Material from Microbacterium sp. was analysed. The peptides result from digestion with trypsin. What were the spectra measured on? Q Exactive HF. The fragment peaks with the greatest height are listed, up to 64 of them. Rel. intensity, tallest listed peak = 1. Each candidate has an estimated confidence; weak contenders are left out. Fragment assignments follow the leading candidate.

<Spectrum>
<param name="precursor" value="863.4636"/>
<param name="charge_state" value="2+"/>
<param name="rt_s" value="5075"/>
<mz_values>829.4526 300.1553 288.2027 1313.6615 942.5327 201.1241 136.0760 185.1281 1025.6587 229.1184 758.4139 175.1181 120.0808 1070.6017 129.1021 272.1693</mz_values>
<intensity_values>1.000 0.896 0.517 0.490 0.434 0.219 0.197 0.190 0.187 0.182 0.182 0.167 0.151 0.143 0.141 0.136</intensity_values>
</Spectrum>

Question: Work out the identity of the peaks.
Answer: 175.1181 = y1 +R, 288.2027 = y2 +L, 758.4139 = y6, 829.4526 = y7 +A, 942.5327 = y8 +I, 1070.6017 = y9 +Q, 185.1281 = b2 +LA, 300.1553 = b3 +D, 201.1241 = int DI-CO, 229.1184 = int DI

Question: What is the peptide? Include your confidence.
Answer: LADIDQQIAQLNDLR [almost certain]

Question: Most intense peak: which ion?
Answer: m/z 829.4526 corresponds to y7, i.e. the last 7 residues (AQLNDLR), charge 1+.

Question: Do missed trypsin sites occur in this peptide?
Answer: There are none.